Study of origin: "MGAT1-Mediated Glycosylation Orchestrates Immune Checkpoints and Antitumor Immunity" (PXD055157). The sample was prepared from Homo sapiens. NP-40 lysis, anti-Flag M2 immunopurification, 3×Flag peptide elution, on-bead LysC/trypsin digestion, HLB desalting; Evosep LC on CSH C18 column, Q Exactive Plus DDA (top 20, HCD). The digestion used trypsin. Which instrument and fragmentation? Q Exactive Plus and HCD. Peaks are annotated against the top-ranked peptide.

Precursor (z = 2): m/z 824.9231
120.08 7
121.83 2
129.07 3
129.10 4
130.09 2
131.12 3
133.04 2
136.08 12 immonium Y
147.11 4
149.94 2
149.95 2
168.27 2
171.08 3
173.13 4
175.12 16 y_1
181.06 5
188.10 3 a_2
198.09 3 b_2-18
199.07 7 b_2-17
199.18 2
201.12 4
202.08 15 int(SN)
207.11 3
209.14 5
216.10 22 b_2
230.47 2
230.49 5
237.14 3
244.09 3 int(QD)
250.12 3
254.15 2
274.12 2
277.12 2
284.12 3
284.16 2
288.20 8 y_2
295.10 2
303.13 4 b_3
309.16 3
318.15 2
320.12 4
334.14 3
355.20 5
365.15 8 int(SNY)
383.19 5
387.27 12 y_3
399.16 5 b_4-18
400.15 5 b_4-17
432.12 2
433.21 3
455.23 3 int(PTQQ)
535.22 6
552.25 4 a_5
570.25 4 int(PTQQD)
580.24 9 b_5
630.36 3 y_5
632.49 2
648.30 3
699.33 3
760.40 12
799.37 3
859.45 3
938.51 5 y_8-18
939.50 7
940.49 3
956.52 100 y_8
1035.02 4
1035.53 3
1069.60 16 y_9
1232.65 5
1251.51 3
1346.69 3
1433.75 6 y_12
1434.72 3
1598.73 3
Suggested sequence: SQSNYIPTQQDVLR (near certain, 99%)
Modifications: none
Elemental formula: C70H113N21O25
Precursor error: +6.1 ppm
Intensity explained: 60%
Bonds covered: 8 of 13
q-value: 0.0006
Termini: one end was not made by the enzyme
Order taken from the database: S1-Q2, N4-Y5, P7-Q9, Q10-D11